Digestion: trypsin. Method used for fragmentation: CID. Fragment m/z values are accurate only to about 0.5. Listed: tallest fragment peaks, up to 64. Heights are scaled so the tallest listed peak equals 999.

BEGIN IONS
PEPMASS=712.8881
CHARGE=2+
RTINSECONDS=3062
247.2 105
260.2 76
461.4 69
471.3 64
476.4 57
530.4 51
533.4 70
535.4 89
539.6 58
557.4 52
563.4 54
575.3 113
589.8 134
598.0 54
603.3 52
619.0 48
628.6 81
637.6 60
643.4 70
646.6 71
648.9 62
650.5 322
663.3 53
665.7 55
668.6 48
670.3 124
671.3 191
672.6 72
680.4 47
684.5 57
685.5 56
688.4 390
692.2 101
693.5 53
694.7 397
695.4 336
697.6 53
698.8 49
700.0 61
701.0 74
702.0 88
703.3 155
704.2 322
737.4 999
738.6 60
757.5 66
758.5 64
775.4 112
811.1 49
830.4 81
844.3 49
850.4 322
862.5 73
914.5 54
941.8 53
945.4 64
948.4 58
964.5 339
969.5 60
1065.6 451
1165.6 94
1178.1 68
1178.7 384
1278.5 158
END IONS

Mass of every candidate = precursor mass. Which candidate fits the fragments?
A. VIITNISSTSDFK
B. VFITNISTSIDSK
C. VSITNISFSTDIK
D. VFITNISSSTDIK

Option D, VFITNISSSTDIK. Matched b and y ions per candidate: 3 for A, 15 for B, 8 for C and 20 for D.

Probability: 0.99
Fragment matches: 247.2 is b2, 260.2 is y2, 476.4 is y4, 533.4 is y10^2, 557.4 is b5-H2O, 563.4 is y5, 575.3 is b5, 589.8 is y11^2, 650.5 is y6, 663.3 is y12^2, 670.3 is b6-H2O, 671.3 is b6-NH3, 688.4 is b6, 704.2 is prec-H2O^2, 737.4 is y7, 738.6 is y7 M+1, 757.5 is b7-H2O, 775.4 is b7, 850.4 is y8, 862.5 is b8, 964.5 is y9, 1065.6 is y10, 1165.6 is b11, 1178.7 is y11